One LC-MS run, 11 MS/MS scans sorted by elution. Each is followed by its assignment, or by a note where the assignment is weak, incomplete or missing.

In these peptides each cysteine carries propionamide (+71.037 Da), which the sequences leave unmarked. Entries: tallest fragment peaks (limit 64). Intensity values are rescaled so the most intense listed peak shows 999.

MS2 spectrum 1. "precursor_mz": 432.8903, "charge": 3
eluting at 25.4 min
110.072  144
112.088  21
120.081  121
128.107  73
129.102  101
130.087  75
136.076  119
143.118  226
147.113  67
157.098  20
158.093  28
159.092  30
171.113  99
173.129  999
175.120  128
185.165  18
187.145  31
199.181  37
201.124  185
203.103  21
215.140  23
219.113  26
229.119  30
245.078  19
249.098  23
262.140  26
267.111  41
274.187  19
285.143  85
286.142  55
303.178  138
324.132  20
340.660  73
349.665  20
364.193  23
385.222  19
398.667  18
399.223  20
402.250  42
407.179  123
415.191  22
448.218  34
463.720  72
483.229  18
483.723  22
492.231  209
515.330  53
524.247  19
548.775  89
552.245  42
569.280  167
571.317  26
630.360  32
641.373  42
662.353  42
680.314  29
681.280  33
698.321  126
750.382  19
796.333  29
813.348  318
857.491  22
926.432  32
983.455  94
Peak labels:
mz,ion
110.072,H immonium
112.088,R-NH3 immonium
143.118,internal LG-CO
158.093,y1-NH3
171.113,internal LG
173.129,a2
175.120,y1
201.124,b2
229.119,internal ID
245.078,internal DE
249.098,internal EH-H2O
267.111,internal EH
285.143,y4++
286.142,internal GID
303.178,y2
340.660,y5-H2O++
349.665,y5++
398.667,y6-NH3++
399.223,internal LGID
407.179,y6++
415.191,y3-NH3
463.720,y7++
483.229,y8-H2O++
483.723,y8-NH3++
492.231,y8++
548.775,y9++
569.280,y4
680.314,y5-H2O
698.321,y5
813.348,y6
926.432,y7
983.455,y8
Best candidate: SILGIDEHEQR, confident, 99%
Modified residues: none
Calculated monoisotopic mass: 1295.6470 Da
Observed mass: 1295.649 Da

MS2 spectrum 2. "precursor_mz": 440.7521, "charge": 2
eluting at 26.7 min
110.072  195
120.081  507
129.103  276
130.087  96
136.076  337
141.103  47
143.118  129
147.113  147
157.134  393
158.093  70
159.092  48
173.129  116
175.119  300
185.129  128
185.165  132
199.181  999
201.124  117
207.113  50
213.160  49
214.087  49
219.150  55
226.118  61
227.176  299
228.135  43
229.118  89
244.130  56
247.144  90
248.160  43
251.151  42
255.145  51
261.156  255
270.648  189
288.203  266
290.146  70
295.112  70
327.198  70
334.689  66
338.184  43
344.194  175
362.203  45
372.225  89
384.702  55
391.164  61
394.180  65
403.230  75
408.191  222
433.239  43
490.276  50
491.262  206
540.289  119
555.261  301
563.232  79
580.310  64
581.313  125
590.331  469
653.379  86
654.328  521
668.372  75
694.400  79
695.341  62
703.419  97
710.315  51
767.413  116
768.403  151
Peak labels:
mz,ion
120.081,F immonium
129.103,y1-H2O
130.087,y1-NH3
147.113,y1
199.181,a2
227.176,b2
244.130,y2-NH3
261.156,y2
344.194,y3-CH4SO
391.164,y3-NH3
394.180,internal VFM[Oxidation]
408.191,y3
491.262,y4-CH4SO
555.261,y4
590.331,y5-CH4SO
654.328,y5
703.419,y6-CH4SO
767.413,y6
Best candidate: IIVFM[Oxidation]NK, confident, 99%
Modified residues: oxidation on M5
Calculated monoisotopic mass: 879.4888 Da
Observed mass: 879.490 Da

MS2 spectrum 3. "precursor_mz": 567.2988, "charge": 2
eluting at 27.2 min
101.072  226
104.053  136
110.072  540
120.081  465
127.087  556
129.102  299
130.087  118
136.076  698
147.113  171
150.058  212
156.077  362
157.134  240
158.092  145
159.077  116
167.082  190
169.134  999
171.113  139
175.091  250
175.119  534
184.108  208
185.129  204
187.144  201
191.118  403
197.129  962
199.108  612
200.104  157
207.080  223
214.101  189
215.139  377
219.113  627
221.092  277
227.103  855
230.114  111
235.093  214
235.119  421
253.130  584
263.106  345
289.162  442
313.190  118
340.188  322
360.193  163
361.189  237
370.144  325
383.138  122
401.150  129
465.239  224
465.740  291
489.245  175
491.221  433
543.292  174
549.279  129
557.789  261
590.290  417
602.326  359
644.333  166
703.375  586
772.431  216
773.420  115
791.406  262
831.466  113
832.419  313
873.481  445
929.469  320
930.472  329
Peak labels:
mz,ion
101.072,a1
104.053,M immonium
158.092,y1-NH3
175.119,y1
401.150,b4-NH3
489.245,y4
557.789,precursor-H2O++
602.326,y5
772.431,y7
873.481,y8
Best candidate: QMTGLLQGER isolated at M+1, probable, 90%
Modified residues: none
Calculated monoisotopic mass: 1131.5706 Da
Observed mass: 1132.583 Da (M+1 peak)

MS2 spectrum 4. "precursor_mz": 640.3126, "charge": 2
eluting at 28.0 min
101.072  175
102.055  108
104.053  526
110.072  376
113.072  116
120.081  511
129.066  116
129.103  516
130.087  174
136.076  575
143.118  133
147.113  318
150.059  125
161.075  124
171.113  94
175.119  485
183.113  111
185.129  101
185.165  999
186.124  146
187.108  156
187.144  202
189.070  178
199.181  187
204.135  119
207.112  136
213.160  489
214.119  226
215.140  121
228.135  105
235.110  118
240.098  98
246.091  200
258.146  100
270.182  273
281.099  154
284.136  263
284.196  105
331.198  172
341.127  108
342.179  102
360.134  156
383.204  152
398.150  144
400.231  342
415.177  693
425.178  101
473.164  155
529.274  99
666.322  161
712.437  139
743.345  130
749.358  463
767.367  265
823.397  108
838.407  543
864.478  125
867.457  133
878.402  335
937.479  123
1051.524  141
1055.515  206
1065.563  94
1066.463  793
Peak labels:
mz,ion
101.072,Q immonium
102.055,E immonium
104.053,M immonium
136.076,Y immonium
175.119,y1
185.165,a2
213.160,b2
270.182,b3
400.231,y3
529.274,y4
749.358,y6
878.402,y7
1066.463,y9
Best candidate: LVGMEGYEPQR isolated at M+1, confident, 99%
Modified residues: none
Calculated monoisotopic mass: 1277.6074 Da
Observed mass: 1278.611 Da (M+1 peak)

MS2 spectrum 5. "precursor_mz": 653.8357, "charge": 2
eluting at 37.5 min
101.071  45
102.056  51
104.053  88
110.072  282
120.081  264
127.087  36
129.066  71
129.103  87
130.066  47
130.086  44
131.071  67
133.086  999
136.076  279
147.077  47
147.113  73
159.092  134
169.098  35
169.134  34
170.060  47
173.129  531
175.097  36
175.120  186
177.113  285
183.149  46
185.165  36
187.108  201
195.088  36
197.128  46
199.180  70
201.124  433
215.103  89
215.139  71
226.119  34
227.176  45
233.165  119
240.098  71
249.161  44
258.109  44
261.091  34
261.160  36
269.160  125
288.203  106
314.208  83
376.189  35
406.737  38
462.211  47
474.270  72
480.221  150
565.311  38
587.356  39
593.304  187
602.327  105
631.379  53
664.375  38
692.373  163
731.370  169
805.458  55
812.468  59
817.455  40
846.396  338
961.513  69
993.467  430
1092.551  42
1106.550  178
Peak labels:
mz,ion
101.071,Q immonium
102.056,E immonium
120.081,F immonium
173.129,a2
175.120,y1
201.124,b2
288.203,y2
314.208,b3
376.189,internal LFD
474.270,y4
602.327,y5
731.370,y6
846.396,y7
993.467,y8
1106.550,y9
Best candidate: SLLFDEQGEIR, confident, 99%
Modified residues: none
Calculated monoisotopic mass: 1305.6565 Da
Observed mass: 1305.657 Da

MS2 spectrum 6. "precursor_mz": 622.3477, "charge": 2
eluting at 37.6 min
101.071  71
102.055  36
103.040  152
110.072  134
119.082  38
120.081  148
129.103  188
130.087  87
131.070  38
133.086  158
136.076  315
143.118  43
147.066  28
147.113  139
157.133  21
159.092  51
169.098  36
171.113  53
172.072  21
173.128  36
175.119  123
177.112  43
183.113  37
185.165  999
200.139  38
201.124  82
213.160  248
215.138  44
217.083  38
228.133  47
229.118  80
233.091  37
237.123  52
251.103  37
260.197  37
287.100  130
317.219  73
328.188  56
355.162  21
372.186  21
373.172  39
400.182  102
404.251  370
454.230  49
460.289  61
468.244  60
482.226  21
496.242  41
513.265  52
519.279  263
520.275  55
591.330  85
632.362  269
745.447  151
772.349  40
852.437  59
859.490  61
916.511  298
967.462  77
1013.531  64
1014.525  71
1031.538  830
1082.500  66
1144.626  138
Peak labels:
mz,ion
129.103,y1-H2O
130.087,y1-NH3
143.118,internal GL-CO
147.113,y1
171.113,internal GL
172.072,internal GN
185.165,a2
200.139,internal NL-CO
201.124,internal LD-CO
213.160,b2
228.133,internal NL
229.118,internal LD
260.197,y2
287.100,internal DGN
317.219,y3
328.188,b3
373.172,internal LDSG
400.182,internal LDGN
404.251,y4
482.226,b5-NH3
519.279,y5
632.362,y6
745.447,y7
859.490,y8
916.511,y9
1013.531,y10-H2O
1031.538,y10
1144.626,y11
Best candidate: VLDGNLLDSGLK, confident, 99%
Modified residues: none
Calculated monoisotopic mass: 1242.6820 Da
Observed mass: 1242.681 Da

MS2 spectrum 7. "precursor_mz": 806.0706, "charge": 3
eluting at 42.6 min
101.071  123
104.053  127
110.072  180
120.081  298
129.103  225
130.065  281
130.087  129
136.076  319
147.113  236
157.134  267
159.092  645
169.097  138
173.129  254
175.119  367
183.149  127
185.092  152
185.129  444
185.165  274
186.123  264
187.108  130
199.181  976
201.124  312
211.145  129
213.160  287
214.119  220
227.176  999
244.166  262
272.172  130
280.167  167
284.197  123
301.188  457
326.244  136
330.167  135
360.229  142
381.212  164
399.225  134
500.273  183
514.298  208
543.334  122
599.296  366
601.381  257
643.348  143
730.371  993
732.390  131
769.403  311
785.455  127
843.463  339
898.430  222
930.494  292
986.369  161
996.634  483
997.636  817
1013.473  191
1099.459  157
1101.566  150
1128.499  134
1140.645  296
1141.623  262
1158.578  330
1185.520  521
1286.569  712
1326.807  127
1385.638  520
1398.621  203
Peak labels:
mz,ion
129.103,y1-H2O
130.087,y1-NH3
147.113,y1
157.134,a2
159.092,W immonium
185.129,b2
244.166,y2
301.188,y3
330.167,internal ISE
399.225,internal PSLT
514.298,y5
643.348,y6
730.371,y7
843.463,y8
930.494,y9
1101.566,y11
1158.578,y12
Best candidate: LAPSLTLGCGSWGGNSISENVGPK isolated at M+1, probable, 90%
Modified residues: only the fixed ones
Calculated monoisotopic mass: 2414.1900 Da
Observed mass: 2415.190 Da (M+1 peak)

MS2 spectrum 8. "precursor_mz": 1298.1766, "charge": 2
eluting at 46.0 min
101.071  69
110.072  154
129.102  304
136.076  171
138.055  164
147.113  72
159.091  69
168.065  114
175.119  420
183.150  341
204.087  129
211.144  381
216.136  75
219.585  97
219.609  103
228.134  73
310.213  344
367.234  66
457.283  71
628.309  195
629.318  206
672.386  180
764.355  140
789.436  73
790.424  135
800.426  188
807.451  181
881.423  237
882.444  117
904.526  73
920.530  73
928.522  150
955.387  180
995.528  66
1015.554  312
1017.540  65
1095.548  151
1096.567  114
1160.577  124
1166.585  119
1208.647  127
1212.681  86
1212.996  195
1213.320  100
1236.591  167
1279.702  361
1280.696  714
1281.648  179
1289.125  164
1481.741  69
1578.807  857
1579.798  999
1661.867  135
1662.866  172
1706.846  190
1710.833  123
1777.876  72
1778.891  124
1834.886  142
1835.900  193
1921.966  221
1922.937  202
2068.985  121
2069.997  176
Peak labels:
mz,ion
101.071,Q immonium
136.076,Y immonium
175.119,y1
216.136,b2
310.213,internal PIV
457.283,internal PIVF
800.426,b16++
881.423,y8
1015.554,b10
1095.548,y10
1208.647,y11
1481.741,y14
1578.807,y15
1579.798,y15 isotope
1706.846,y16
1777.876,y17
1778.891,y17 isotope
1834.886,y18
1835.900,y18 isotope
1921.966,y19
2068.985,y20
2069.997,y20 isotope
Best candidate: SKPIVFSGAQPSGELTIGNYMGALR isolated at M+2, confident, 98%
Modified residues: none
Calculated monoisotopic mass: 2592.3370 Da
Observed mass: 2594.339 Da (M+2 peak)

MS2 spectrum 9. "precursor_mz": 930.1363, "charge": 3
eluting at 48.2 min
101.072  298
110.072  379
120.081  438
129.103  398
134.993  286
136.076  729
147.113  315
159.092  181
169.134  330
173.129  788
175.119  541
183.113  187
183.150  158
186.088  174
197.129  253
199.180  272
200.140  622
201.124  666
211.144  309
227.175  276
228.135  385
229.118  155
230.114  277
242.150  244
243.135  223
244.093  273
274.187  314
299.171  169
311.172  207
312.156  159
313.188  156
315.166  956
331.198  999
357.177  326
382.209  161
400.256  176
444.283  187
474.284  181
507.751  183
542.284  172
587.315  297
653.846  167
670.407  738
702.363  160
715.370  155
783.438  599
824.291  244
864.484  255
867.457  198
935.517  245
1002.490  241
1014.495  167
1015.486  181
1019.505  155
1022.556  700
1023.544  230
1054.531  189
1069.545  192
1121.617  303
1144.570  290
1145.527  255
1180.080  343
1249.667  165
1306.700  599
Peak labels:
mz,ion
110.072,H immonium
120.081,F immonium
129.103,y1-H2O
136.076,Y immonium
147.113,y1
173.129,a2
183.113,b2-H2O
201.124,b2
242.150,internal IAG
244.093,internal AGD
299.171,internal NIA
313.188,y3-H2O
315.166,b3
331.198,y3
357.177,internal IAGD
444.283,y4
702.363,y6
1054.531,b10-NH3
1180.080,y20++
Best candidate: SLNIAGDICIYTNHFHTIEELPSK isolated at M+2, probable, 90%
Modified residues: only the fixed ones
Calculated monoisotopic mass: 2785.3745 Da
Observed mass: 2787.387 Da (M+2 peak)

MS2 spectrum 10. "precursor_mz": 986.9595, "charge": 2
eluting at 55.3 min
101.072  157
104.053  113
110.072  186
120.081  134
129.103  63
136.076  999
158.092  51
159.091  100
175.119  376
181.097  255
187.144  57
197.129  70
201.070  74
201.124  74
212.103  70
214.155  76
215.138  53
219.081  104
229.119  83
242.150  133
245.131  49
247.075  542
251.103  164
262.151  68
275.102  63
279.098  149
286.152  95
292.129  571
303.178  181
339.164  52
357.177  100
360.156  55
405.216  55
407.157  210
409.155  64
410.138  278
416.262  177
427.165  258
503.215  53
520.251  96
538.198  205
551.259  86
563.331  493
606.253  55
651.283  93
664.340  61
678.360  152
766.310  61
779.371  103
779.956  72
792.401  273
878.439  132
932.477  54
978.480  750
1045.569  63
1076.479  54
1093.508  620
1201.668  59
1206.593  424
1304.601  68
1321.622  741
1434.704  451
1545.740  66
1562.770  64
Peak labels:
mz,ion
101.072,Q immonium
104.053,M immonium
120.081,F immonium
136.076,Y immonium
158.092,y1-NH3
159.091,W immonium
175.119,y1
201.124,internal LD-CO
214.155,internal QL-CO
219.081,a2
229.119,internal LD
242.150,internal QL
247.075,b2
251.103,internal DY-CO
279.098,internal DY
286.152,y2-NH3
292.129,internal YQ
303.178,y2
357.177,internal QLD
405.216,internal YQL
407.157,internal DYQ
410.138,b3
416.262,y3
538.198,b4
563.331,y4
651.283,b5
678.360,y5
766.310,b6
792.401,y6
978.480,y7
1076.479,y8-NH3
1093.508,y8
1206.593,y9
1304.601,y10-NH3
1321.622,y10
1434.704,y11
1545.740,y12-NH3
1562.770,y12
Best candidate: MDYQLDLDWNDFLQR isolated at M+1, probable, 90%
Modified residues: none
Calculated monoisotopic mass: 1970.8833 Da
Observed mass: 1971.904 Da (M+1 peak)

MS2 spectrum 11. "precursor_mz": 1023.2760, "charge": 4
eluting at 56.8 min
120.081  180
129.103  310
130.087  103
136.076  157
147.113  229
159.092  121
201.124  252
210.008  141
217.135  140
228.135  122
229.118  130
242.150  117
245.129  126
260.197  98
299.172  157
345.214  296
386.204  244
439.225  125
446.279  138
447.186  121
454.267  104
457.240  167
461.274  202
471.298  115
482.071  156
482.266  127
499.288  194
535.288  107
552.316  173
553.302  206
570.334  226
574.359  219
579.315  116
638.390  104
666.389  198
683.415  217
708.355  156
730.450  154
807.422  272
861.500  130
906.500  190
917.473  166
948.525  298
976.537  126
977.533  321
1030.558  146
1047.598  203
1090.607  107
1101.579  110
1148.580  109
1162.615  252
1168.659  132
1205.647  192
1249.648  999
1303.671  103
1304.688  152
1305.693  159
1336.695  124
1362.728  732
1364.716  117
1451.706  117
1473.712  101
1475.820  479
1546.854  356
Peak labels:
mz,ion
120.081,F immonium
129.103,y1-H2O
130.087,y1-NH3
136.076,Y immonium
147.113,y1
159.092,W immonium
260.197,y2
446.279,y3
917.473,y7
1030.558,y8
1168.659,b12
1451.706,y25-H2O++
1473.712,y12
Best candidate: VKPLTGTAADTIMLQPFPAYDAALEDEQALNDLEWIK isolated at M+2, possible, 60%
Observed mass: 4089.075 Da (M+2 peak)

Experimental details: The peptides come from proteins digested with trypsin. Spectra from Q Exactive.